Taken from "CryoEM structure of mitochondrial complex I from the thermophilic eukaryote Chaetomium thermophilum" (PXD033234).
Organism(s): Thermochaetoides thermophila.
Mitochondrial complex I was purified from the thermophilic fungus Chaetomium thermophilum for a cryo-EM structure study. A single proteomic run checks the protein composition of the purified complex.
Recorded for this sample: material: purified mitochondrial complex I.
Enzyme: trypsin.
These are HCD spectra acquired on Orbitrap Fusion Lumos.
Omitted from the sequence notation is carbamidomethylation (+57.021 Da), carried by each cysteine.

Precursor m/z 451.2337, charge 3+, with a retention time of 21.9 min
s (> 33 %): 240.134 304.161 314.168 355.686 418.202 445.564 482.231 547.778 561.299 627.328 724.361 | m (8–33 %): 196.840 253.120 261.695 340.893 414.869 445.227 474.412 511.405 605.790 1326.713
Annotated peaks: y2+ = 304.161, y4+ = 561.299, y5+ = 724.361, y8++ = 547.778, y6-NH3++ = 418.202, y7-H2O++ = 482.231, b2-H2O+ = 240.134, precursor-H2O+++ = 445.227, precursor-NH3+++ = 445.564
Proposed peptides:
- EKLEQYEKER (confidence 90%)
Modified residues: none | Monoisotopic mass: 1350.6779 Da | Error: +1.0 ppm | Matched intensity: 54% | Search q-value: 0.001 | Protein: J domain-containing protein (CTHT_0047810, G0SAU4) | Location: 230-239 | Observed mass: 1350.679 Da